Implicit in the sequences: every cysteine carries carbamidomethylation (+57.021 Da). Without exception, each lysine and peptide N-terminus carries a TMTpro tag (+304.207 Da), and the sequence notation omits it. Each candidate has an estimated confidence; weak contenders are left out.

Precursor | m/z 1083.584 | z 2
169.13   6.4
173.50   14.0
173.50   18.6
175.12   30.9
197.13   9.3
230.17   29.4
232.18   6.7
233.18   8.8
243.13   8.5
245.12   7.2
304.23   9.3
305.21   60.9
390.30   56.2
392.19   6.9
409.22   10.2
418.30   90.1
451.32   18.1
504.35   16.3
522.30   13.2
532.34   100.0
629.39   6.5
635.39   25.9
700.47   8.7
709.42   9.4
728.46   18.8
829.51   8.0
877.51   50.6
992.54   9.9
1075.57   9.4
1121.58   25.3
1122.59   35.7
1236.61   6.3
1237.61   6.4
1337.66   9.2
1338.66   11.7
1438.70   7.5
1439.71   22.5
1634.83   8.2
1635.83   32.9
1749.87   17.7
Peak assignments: 169.13 (int. PV-CO); 175.12 (y1); 197.13 (int. PV); 243.13 (int. LE); 245.12 (y2-NH3); 305.21 (cleaved tag); 390.30 (a1); 392.19 (y3-NH3); 409.22 (y3); 418.30 (b1); 504.35 (a2); 522.30 (y4); 532.34 (b2); 629.39 (b3); 635.39 (y5); 700.47 (a4); 728.46 (b4); 829.51 (b5); 877.51 (y7); 992.54 (y8); 1121.58 (y9); 1236.61 (y10); 1237.61 (y10 13C); 1337.66 (y11); 1338.66 (y11 13C); 1438.70 (y12); 1634.83 (y14)
ID: LNPVTTDEDLEIIFSR, probability 0.99
PTMs: only the fixed ones; Calculated monoisotopic mass: 2165.1541 Da; Matched intensity: 73%; Cleavages seen: 13 of 15; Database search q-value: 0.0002; Order taken from the database: L10-E11, F14-S15

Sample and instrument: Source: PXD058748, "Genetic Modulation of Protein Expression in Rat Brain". The material is from Rattus norvegicus. Sample details: material: whole brain. The digestion used trypsin. Fragmentation by HCD; spectra measured on Orbitrap Fusion.